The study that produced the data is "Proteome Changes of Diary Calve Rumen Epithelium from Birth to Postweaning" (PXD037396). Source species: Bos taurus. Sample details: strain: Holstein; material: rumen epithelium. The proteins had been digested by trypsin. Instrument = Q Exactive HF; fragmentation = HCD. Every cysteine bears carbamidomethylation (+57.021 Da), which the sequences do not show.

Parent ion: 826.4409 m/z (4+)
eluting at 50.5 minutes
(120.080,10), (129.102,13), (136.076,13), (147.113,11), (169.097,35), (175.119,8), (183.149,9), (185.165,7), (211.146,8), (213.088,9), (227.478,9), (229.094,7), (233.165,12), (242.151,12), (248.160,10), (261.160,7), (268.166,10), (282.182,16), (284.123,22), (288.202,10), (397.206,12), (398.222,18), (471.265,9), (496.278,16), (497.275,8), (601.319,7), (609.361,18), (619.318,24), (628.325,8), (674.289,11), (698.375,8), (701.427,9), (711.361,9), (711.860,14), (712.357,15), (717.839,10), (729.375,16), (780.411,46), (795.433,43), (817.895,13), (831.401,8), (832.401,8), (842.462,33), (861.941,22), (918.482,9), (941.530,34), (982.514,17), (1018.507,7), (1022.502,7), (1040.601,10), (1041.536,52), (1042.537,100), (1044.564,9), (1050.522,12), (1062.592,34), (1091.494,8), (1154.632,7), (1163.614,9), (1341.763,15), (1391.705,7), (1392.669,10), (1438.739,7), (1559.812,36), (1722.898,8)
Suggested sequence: KEVGDVTIVVNNAGAIYPADLLSTKDEEITK, 0.99
PTMs: none; Mass error: +1.6 ppm; Intensity explained: 42%; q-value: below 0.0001; Protein's organism: Bos taurus; Order taken from the database: K1-V6, N12-A13, G14-A15, P18-A19, D20-L21, S23-D26, E27-I29
What each peak is:
- 129.102: y1-18
- 136.076: imm(Y)
- 147.113: y1
- 242.151: int(GAI)
- 248.160: y2
- 284.123: int(PAD)
- 397.206: b4-17
- 471.265: b9^2
- 601.319: y5-18
- 619.318: y5
- 628.325: b6
- 711.361: b7-18
- 712.357: b7-17
- 729.375: b7
- 780.411: y14^2
- 842.462: b8
- 861.941: y15^2
- 918.482: y16^2
- 941.530: b9
- 982.514: y18^2
- 1040.601: b10
- 1050.522: y9
- 1154.632: b11
- 1163.614: y10
- 1391.705: y12
- 1559.812: y14
- 1722.898: y15
Apparently also in the isolation window: VLDPAIPIPDPYSPR/2 at m/z 825.45, with y1 175.119, b5 496.278, b6 609.361, y7 831.401, y9 1041.536